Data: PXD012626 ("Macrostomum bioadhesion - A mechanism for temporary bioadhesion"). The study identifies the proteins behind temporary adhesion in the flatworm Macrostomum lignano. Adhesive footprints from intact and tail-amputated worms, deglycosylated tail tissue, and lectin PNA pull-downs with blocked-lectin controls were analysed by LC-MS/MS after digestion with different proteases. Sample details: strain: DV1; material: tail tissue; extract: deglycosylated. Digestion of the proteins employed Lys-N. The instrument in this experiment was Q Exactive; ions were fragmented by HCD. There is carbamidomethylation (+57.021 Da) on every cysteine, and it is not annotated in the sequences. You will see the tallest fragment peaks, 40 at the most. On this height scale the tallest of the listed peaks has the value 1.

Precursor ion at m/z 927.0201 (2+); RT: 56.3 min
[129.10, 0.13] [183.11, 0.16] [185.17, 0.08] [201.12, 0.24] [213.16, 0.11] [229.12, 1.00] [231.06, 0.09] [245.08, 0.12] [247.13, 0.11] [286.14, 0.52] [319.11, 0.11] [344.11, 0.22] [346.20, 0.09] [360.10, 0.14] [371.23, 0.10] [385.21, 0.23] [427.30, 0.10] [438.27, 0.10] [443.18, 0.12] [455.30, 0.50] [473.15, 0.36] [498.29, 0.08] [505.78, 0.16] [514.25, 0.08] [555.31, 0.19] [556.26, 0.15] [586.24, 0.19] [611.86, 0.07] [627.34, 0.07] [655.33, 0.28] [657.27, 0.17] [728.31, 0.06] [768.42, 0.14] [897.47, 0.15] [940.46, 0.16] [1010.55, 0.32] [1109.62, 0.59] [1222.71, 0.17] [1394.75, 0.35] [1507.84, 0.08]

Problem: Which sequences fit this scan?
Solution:
1. KLNVPSEELVIGDIVEV | almost certain

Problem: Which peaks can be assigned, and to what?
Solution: 185.17 LV-CO internal, 213.16 LV internal, 229.12 y2-H2O, 247.13 y2, 286.14 IGD internal, 346.20 y3, 385.21 VIGD internal, 427.30 a4, 438.27 b4-NH3, 443.18 PSEE internal, 455.30 b4, 505.78 b9++, 555.31 b10++, 556.26 PSEEL internal, 611.86 b11++, 655.33 PSEELV internal, 897.47 b8, 1010.55 b9, 1109.62 b10, 1222.71 b11, 1394.75 b13, 1507.84 b14

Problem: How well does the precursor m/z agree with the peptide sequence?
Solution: The calculated m/z is 927.0169, so the error is +3.4 ppm.